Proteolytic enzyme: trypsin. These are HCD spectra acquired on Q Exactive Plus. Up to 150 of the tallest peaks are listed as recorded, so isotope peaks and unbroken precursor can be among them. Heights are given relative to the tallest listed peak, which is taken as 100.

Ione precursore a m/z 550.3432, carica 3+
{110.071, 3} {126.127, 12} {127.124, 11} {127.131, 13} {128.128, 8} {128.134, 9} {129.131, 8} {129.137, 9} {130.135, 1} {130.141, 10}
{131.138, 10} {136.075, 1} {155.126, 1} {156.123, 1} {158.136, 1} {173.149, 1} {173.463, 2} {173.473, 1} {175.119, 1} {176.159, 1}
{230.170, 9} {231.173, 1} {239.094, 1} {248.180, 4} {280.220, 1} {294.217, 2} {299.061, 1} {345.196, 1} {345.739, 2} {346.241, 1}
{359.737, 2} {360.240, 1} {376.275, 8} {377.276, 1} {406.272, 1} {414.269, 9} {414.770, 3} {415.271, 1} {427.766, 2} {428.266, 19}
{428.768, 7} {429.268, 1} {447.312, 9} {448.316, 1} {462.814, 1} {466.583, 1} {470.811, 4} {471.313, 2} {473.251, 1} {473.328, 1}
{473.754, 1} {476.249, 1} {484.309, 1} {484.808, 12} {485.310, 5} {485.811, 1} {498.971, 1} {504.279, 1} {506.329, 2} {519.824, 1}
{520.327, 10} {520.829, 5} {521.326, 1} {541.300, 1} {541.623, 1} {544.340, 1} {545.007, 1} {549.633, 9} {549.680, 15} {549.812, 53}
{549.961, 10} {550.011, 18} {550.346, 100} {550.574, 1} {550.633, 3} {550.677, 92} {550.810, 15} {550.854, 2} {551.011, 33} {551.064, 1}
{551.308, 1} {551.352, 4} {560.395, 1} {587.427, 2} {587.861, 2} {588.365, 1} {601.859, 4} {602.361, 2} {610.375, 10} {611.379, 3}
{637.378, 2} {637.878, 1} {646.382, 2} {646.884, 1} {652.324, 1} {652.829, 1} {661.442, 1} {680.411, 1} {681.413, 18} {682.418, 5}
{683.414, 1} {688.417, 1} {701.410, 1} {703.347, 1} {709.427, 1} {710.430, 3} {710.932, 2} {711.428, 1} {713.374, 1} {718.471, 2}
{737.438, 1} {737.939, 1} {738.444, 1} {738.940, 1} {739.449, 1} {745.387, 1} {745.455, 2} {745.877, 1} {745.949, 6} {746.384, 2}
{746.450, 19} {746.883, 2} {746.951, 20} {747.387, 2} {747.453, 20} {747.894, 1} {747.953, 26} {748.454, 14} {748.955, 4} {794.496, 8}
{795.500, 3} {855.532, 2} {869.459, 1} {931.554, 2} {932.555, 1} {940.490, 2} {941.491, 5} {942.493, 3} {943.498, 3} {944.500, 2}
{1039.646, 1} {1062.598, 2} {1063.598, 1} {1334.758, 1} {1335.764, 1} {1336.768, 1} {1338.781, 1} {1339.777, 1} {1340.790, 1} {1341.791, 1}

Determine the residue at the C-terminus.
Lysine, i.e. K.

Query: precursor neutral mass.
The calculation (m/z − 1.00728) × 3 returns 1648.008 Da.

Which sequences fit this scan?
[+229.1629]-K[+229.1629]MHLAYAK[+229.1629]
Assignment confidence: firm, 99%
Alternatives: none close

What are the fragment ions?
[(110.071, "immonium H"), (126.127, "reporter"), (127.124, "reporter"), (127.131, "reporter"), (128.128, "reporter"), (128.134, "reporter"), (129.131, "reporter"), (129.137, "reporter"), (130.135, "reporter"), (130.141, "reporter"), (131.138, "reporter"), (136.075, "immonium Y"), (230.170, "intact tag"), (231.173, "intact tag isotope"), (294.217, "b1²⁺"), (359.737, "b2²⁺"), (360.240, "b2²⁺ isotope"), (376.275, "y1"), (377.276, "y1 isotope"), (428.266, "b3²⁺"), (428.768, "b3²⁺ isotope"), (429.268, "b3²⁺ 2nd isotope"), (447.312, "y2"), (448.316, "y2 isotope"), (484.808, "b4²⁺"), (485.310, "b4²⁺ isotope"), (485.811, "b4²⁺ 2nd isotope"), (520.327, "b5²⁺"), (520.829, "b5²⁺ isotope"), (521.326, "b5²⁺ 2nd isotope"), (544.340, "precursor-H2O³⁺"), (550.346, "precursor³⁺"), (550.677, "precursor³⁺ isotope"), (551.011, "precursor³⁺ 2nd isotope"), (587.427, "b1"), (601.859, "b6²⁺"), (602.361, "b6²⁺ isotope"), (610.375, "y3"), (611.379, "y3 isotope"), (637.378, "b7²⁺"), (637.878, "b7²⁺ isotope"), (681.413, "y4"), (682.418, "y4 isotope"), (718.471, "b2"), (794.496, "y5"), (795.500, "y5 isotope"), (855.532, "b3"), (931.554, "y6"), (932.555, "y6 isotope"), (1039.646, "b5"), (1062.598, "y7"), (1063.598, "y7 isotope")]

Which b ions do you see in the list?
b1, b2, b3, b4, b5, b6 and b7.

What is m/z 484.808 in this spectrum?
The ion b4²⁺ accounts for m/z 484.808: the first 4 residues (KMHL), charge 2+.

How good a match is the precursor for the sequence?
Taking 550.3440 as the calculated m/z, the error equals -1.5 ppm.

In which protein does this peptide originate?
Dipeptidyl peptidase 3 (CTHT_0009590, G0S0D1, Chaetomium thermophilum), residues 275 to 282.